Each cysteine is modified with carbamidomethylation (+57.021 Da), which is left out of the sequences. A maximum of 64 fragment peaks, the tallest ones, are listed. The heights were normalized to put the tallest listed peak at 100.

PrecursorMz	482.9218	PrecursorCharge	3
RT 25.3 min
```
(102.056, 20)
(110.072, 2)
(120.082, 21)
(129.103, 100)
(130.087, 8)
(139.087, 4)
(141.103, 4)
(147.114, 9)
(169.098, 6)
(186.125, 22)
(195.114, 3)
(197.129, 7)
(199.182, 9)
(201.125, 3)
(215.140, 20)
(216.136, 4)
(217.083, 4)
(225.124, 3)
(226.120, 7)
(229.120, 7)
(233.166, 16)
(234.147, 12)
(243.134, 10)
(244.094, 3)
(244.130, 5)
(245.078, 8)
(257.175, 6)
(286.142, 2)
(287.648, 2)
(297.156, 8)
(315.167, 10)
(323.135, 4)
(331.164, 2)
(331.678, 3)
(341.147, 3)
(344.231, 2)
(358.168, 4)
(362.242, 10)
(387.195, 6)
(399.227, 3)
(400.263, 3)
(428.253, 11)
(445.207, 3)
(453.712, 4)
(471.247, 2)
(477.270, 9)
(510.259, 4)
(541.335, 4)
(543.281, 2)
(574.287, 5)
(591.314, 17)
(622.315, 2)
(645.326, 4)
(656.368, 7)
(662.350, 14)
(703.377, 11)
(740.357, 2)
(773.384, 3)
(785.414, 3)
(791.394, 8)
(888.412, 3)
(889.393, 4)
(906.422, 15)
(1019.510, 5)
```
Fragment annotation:
147.11,y1+ +K
234.15,y2+ +S
362.24,y3+ +K
477.27,y4+ +D
591.31,y5+ +N
662.35,y6+ +A
331.68,y6++
791.39,y7+ +E
906.42,y8+ +D
453.71,y8++
1019.51,y9+ +L
510.26,y9++
186.13,b2+ +GK
315.17,b3+ +E
428.25,b4+ +L
541.34,b5+ +L
656.37,b6+ +D
785.41,b7+ +E
129.10,y1-H2O+
130.09,y1-NH3+
216.14,y2-H2O+
344.23,y3-H2O+
574.29,y5-NH3+
287.65,y5-NH3++
645.33,y6-NH3+
773.38,y7-H2O+
387.20,y7-H2O++
888.41,y8-H2O+
889.39,y8-NH3+
445.21,y8-NH3++
622.32,y11-H2O++
169.10,b2-NH3+
297.16,b3-H2O+
201.13,int(LD-CO)
215.14,int(EL-CO)
217.08,int(DE-CO)
225.12,int(EL-H2O)
229.12,int(LD)
243.13,int(EL)
244.13,int(DK)
245.08,int(DE)
331.16,int(DKS)
471.25,int(ELLD)
102.06,Imm-E
Top candidate: GKELLDEANDKSK (very strong, 99%)
PTMs: none | Chemical formula: C60H103N17O24 | Theoretical neutral mass: 1445.7362 Da | Mass error: +5.1 ppm | Cleavages seen: 11 of 12 | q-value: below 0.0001 | Organism: Candida albicans | Measured neutral mass: 1445.744 Da

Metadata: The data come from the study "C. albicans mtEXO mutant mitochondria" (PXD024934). The sample originates from Candida albicans. Sample details: material: isolated mitochondria; extract: FASP trypsin digest. The proteins had been digested by trypsin. Precursors were fragmented using HCD; instrument: LTQ Orbitrap Elite.